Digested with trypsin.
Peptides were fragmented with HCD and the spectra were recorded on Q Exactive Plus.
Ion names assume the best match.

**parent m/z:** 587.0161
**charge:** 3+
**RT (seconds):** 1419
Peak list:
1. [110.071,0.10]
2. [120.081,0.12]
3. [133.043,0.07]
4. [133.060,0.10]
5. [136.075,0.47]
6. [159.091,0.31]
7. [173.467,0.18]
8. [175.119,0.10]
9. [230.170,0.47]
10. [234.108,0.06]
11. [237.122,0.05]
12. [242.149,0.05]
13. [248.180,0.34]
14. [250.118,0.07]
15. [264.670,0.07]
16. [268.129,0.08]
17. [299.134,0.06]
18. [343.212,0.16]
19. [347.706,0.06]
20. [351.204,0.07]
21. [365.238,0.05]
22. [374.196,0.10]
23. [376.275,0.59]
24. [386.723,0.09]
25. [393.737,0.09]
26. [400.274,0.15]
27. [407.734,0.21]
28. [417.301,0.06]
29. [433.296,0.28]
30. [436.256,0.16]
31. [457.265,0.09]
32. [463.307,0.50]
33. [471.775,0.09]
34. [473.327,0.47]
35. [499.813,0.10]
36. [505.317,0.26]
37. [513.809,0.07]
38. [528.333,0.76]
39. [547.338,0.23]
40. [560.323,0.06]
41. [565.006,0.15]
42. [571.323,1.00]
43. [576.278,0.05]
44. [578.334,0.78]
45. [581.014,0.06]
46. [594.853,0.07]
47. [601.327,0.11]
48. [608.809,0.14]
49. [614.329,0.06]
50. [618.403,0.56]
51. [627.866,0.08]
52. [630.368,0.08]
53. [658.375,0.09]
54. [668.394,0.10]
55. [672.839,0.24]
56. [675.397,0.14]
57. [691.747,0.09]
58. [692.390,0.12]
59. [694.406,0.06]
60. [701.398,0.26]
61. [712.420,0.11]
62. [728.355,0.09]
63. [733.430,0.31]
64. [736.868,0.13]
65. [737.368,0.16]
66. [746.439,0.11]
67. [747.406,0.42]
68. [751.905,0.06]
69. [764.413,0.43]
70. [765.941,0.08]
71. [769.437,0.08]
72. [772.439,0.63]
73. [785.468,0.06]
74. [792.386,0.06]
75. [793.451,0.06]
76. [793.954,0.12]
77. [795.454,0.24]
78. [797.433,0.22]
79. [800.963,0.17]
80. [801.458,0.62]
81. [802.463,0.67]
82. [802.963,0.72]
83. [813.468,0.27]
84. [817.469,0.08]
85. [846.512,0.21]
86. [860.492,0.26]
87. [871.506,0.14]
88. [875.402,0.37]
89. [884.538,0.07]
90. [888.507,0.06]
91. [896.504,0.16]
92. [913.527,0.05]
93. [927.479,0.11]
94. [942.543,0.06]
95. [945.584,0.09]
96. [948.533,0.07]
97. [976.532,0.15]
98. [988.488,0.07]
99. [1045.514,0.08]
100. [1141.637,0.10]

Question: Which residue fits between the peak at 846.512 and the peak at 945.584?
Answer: Subtraction gives 99.072, which matches the residue mass of valine (V) (99.068).

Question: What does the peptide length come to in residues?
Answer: Its length is 11 residues.

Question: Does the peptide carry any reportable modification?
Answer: Yes. To be listed: a TMT 6/10/11-plex tag on the N-terminus and a TMT 6/10/11-plex tag on K11.

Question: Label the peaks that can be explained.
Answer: y1 at 376.275, y2 at 505.317, y3 at 618.403, y4 at 733.430, y5 at 846.512, y6 at 945.584, b4²⁺ at 343.212, b5²⁺ at 407.734, b6 at 913.527, b6²⁺ at 457.265, b7²⁺ at 513.809, b8 at 1141.637, b8²⁺ at 571.323, b9²⁺ at 627.866, b10²⁺ at 692.390, b4-NH3 at 668.394, b5-NH3 at 797.433, b6-NH3 at 896.504, parent-H2O³⁺ at 581.014, tag ion at 230.170

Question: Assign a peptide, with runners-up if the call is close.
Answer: {"[TMT6plex]-ALRDEVLDLEK[TMT6plex]": 0.99}

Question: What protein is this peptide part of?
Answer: 5-methyltetrahydropteroyltriglutamate--homocysteine S-methyltransferase (CTHT_0023250, G0S4R4, Chaetomium thermophilum), residues 590 to 600.

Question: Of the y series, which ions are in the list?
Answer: y1, y2, y3, y4, y5 and y6.